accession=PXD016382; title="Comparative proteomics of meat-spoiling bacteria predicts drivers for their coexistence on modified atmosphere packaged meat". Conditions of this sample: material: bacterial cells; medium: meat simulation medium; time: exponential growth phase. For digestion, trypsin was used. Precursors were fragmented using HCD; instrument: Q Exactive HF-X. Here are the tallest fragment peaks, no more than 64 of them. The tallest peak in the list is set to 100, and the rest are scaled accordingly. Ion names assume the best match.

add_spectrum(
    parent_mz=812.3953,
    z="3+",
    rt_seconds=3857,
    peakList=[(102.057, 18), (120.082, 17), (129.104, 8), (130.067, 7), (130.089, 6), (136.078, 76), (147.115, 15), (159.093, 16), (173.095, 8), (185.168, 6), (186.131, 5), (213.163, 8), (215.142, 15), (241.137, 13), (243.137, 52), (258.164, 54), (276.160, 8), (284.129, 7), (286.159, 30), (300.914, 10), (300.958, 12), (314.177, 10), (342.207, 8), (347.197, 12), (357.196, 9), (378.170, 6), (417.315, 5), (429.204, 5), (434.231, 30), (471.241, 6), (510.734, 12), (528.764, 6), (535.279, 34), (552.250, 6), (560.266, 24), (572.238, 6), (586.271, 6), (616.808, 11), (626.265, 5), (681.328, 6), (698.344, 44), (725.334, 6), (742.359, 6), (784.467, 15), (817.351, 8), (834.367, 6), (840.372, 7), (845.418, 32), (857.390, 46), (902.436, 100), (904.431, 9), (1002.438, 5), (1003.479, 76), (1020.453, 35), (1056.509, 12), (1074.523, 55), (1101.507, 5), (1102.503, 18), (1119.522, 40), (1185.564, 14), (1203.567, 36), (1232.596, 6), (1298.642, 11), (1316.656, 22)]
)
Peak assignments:
147.115,y1 +K
276.160,y2 +E
347.197,y3 +A
434.231,y4 +S
535.279,y5 +T
698.344,y6 +Y
845.418,y7 +F
902.436,y8 +G
1003.479,y9 +T
1074.523,y10 +A
1203.567,y11 +E
1316.656,y12 +L
286.159,b2 +WV
357.196,b3 +A
471.241,b4 +N
586.271,b5 +D
742.359,b7 +GV
857.390,b8 +D
1020.453,b9 +Y
1119.522,b10 +V
129.104,y1-H2O
130.089,y1-NH3
130.067,y2-NH3 2+
1056.509,y10-H2O
528.764,y10-H2O 2+
1185.564,y11-H2O
1298.642,y12-H2O
626.265,b6-NH3
725.334,b7-NH3
840.372,b8-NH3
1002.438,b9-H2O
1101.507,b10-H2O
1102.503,b10-NH3
258.164,a2
173.095,internal-AT
185.168,internal-VL-CO
213.163,internal-VL
215.142,internal-LE-CO
243.137,internal-LE
314.177,internal-LEA
342.207,internal-VLE
378.170,internal-VDY
102.057,imm E
120.082,imm F
136.078,imm Y
159.093,imm W
Call: WVANDGVDYVLEATGFYTSAEK
P(correct): 0.99
Other contenders: none in contention
Modifications: none | Chemical formula: C111H159N25O37 | Backbone bonds with an ion: 19 of 21 | Neutral mass: 2434.164 Da